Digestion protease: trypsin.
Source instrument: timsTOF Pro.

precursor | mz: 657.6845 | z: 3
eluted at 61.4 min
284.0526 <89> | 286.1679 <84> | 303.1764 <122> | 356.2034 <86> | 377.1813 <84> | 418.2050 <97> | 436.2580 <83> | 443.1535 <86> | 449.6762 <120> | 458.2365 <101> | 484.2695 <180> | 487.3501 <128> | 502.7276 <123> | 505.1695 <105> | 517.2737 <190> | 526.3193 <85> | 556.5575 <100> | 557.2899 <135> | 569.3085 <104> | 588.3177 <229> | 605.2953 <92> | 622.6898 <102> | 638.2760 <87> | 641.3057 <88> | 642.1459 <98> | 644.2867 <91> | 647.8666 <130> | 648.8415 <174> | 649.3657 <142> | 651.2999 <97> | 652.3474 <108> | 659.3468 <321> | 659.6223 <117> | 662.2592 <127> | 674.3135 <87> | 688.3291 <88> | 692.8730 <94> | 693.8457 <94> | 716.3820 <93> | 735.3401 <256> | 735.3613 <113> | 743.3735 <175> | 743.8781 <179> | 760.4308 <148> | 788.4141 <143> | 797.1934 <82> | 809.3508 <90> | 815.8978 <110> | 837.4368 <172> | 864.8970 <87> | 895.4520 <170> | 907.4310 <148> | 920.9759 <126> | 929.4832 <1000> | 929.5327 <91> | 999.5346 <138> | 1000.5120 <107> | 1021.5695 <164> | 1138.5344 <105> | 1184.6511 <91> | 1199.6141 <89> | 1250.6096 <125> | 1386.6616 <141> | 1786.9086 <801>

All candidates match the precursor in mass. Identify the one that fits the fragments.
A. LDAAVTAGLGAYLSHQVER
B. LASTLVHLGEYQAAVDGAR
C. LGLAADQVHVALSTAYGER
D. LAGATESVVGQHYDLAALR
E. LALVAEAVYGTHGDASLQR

B
The b and y ions that match come to 1 for A, 12 for B, 1 for C, 2 for D and 3 for E.

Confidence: very strong, 99%
Labelled peaks: 303.1764 (y(3) +GAR), 418.2050 (y(4) +D), 517.2737 (y(5) +V), 588.3177 (y(6) +A), 659.3468 (y(7) +A), 1386.6616 (y(13)), 693.8457 (y(13)^2+), 743.3735 (y(14)^2+ +V), 1786.9086 (y(17) +STL), 929.4832 (y(18)^2+ +A), 1021.5695 (b(10)), 1184.6511 (b(11) +Y), 920.9759 (y(18)-17^2+), 743.8781 (y(14)^2+ isotope)